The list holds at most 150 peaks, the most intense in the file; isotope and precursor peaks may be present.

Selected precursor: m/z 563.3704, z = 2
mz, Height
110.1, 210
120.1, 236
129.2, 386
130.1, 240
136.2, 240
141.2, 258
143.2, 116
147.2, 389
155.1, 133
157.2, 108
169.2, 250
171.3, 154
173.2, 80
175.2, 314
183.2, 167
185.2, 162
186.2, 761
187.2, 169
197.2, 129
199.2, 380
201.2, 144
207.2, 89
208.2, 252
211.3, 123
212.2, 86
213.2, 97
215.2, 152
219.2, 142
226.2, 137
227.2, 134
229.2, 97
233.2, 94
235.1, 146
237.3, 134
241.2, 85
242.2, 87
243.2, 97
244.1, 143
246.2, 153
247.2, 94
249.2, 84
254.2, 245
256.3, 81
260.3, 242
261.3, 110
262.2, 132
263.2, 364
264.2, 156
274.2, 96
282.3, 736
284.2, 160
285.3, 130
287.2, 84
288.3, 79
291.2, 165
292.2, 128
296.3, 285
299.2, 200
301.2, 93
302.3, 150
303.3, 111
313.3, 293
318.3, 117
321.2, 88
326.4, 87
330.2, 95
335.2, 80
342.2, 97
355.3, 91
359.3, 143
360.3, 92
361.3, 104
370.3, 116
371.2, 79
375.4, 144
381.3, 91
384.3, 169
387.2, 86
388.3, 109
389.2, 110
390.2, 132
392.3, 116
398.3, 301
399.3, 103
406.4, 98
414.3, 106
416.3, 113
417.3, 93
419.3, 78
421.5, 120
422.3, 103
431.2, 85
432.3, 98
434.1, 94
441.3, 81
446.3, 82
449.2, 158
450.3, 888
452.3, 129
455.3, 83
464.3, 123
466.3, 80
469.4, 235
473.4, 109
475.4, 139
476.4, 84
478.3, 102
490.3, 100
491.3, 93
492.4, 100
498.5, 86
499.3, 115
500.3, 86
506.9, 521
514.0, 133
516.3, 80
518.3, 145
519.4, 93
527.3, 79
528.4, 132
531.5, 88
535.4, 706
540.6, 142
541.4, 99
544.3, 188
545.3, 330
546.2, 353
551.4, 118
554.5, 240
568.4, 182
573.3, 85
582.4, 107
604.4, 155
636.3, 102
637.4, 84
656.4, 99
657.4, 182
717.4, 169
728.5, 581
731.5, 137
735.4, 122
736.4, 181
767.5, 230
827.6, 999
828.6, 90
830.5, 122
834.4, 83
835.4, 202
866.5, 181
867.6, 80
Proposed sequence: LK[Carbamidomethyl]VAIANVLK
Match confidence: more likely than not
Next best: [Carbamidomethyl]-LKVAIANVLK (less likely)
The site of the modification is ambiguous.
Fragment matches (best match): 827.6 y8, 282.3 b2-NH3, 728.5 y7, 506.9 y9++, 147.2 y1, 129.2 y1-H2O, 398.3 b3, 260.3 y2, 469.4 b4, 767.5 b7, 299.2 b2, 544.3 y5, 657.4 y6, 866.5 b8, 359.3 y3, 452.3 b4-NH3, 370.3 a3, 473.4 y4, 582.4 b5, 399.3 b3 M+1, 828.6 y8 M+1, 242.2 y2-H2O, 455.3 y4-H2O, 441.3 a4, 867.6 b8 M+1, 527.3 y5-NH3

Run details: Sample conditions: organism: Salmonella enterica serovar Typhimurium; material: cells; medium: M9CA medium with glucose. Cleaved with trypsin. Measured on Orbitrap Fusion Lumos. Fragment masses are of low resolution, good to about 0.5 m/z.